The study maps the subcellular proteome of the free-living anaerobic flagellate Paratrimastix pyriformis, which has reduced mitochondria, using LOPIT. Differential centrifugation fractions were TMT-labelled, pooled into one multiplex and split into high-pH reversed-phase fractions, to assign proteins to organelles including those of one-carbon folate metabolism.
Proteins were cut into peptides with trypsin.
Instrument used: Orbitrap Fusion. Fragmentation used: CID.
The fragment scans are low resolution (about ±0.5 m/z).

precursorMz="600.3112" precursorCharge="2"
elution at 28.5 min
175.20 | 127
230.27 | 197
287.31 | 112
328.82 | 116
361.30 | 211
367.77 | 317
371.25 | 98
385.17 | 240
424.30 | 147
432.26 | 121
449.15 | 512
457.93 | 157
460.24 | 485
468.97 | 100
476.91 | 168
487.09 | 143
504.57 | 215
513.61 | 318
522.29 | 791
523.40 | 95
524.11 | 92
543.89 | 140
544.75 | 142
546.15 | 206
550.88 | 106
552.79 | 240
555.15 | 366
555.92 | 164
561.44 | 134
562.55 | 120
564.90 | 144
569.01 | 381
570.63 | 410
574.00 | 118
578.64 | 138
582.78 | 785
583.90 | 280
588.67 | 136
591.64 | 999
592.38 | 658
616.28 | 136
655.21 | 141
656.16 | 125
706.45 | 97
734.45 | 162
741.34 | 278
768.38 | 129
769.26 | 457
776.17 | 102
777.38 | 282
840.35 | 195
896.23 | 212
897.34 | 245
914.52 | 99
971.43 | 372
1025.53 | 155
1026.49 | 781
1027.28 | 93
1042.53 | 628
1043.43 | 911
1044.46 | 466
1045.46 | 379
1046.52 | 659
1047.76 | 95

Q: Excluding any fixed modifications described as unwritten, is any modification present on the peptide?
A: Yes, as follows: a TMT 6/10/11-plex tag on the N-terminus and carbamidomethylation on C3.

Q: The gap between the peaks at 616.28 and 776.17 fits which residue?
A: Observed difference: 159.89. Matching residue: cysteine (C) with carbamidomethylation. Residue mass: 160.03.

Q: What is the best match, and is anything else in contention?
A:
* (tmt)-GHC(cam)ALQER: secure

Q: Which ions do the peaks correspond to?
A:
175.20	y1
432.26	y3
616.28	y5
776.17	y6
287.31	b1
424.30	b2
655.21	b4
768.38	b5
1025.53	b7
591.64	p-H2O(2+)

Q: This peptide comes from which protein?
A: GPI mannosyltransferase I (PAPYR_3436, A0ABQ8UMK2), residues 565 to 572.